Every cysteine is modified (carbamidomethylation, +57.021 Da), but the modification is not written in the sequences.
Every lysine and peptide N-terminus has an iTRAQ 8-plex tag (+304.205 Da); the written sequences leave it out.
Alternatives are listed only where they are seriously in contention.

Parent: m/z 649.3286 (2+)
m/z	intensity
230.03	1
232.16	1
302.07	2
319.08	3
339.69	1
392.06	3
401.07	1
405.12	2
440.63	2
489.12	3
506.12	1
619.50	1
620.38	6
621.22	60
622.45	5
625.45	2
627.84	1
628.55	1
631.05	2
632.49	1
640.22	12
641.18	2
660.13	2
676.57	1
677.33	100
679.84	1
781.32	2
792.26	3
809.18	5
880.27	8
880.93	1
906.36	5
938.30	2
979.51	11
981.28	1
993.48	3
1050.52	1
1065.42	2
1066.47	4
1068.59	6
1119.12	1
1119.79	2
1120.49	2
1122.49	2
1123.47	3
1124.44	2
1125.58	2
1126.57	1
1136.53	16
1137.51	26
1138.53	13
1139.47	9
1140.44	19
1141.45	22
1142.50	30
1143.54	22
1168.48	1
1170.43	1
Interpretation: SNDGMAVSGR (confident, 99%)
Chemical formula: C44[13C]7H88N17[15N]O19S; Monoisotopic mass: 1296.6399 Da; Cleavages seen: 8 of 9; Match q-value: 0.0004; Protein match: E3 ubiquitin-protein ligase RSP5 (RSP5, P39940); Residues: 121-130; Organism: Saccharomyces cerevisiae
Annotated peaks: 677.33 is y7 | 621.22 is b3 | 640.22 is precursor-H2O 2+ | 979.51 is b7 | 880.27 is b6 | 620.38 is y6 | 906.36 is y9 | 809.18 is b5 | 1066.47 is b8 | 1123.47 is b9 | 319.08 is y3 | 392.06 is b1 | 302.07 is y3-NH3 | 1124.44 is b9 13C

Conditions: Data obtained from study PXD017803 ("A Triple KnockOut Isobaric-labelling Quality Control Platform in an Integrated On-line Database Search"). Organism: Saccharomyces cerevisiae. The proteins underwent trypsin digestion. These are CID spectra. MS2 resolution: low (0.5 m/z tolerance).